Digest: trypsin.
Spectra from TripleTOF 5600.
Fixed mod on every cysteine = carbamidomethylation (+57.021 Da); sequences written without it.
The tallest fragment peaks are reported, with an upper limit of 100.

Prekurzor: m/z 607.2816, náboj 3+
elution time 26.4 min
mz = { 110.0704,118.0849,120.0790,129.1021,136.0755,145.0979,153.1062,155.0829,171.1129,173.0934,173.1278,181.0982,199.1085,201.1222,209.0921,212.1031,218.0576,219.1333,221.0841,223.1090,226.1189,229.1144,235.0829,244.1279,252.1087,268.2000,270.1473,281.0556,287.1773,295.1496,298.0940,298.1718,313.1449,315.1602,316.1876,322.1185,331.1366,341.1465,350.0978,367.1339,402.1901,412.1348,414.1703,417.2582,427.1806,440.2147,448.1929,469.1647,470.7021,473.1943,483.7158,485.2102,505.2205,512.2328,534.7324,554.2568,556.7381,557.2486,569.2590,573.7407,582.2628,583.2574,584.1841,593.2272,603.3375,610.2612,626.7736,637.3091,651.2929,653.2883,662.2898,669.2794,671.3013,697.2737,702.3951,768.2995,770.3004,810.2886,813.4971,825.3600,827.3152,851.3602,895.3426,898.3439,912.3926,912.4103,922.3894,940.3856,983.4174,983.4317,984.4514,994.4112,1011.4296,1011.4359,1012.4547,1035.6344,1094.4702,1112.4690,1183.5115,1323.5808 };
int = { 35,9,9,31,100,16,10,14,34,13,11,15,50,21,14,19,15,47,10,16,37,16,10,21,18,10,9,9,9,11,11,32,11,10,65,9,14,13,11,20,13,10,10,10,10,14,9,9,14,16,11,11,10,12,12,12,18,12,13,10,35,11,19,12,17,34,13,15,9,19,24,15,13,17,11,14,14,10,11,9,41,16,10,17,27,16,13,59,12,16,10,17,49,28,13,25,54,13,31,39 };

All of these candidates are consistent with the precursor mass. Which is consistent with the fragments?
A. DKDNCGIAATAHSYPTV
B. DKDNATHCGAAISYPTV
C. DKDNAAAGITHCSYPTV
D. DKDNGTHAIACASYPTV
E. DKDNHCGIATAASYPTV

Best fit: E
The b and y ion matches total 6 for A, 6 for B, 6 for C, 8 for D and 16 for E.

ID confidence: confident, 99%
Peak labels:
| m/z | ion |
|---|---|
| 110.0704 | immonium H |
| 118.0849 | y1 |
| 136.0755 | immonium Y |
| 145.0979 | internal AT-CO |
| 155.0829 | internal AT-H2O |
| 171.1129 | internal GI |
| 173.0934 | internal AT |
| 181.0982 | internal PT-H2O |
| 199.1085 | internal PT |
| 201.1222 | y2-H2O |
| 218.0576 | internal CG |
| 219.1333 | y2 |
| 226.1189 | b2-H2O |
| 244.1279 | b2 |
| 252.1087 | internal NH |
| 298.0940 | internal HC |
| 298.1718 | y3-H2O |
| 316.1876 | y3 |
| 341.1465 | b3-H2O |
| 367.1339 | internal DNH |
| 470.7021 | b8++ |
| 473.1943 | b4 |
| 556.7381 | b10++ |
| 582.2628 | a5 |
| 583.2574 | b11-H2O++ |
| 593.2272 | b5-NH3 |
| 610.2612 | b5 |
| 637.3091 | y6 |
| 662.2898 | b13-H2O++ |
| 671.3013 | b13++ |
| 770.3004 | b6 |
| 810.2886 | b7-NH3 |
| 827.3152 | b7 |
| 912.3926 | a8 |
| 922.3894 | b8-H2O |
| 940.3856 | b8 |
| 983.4317 | a9 |
| 994.4112 | b9-NH3 |
| 1011.4296 | b9 |
| 1094.4702 | b10-H2O |
| 1112.4690 | b10 |
| 1183.5115 | b11 |
| 1323.5808 | b13-H2O |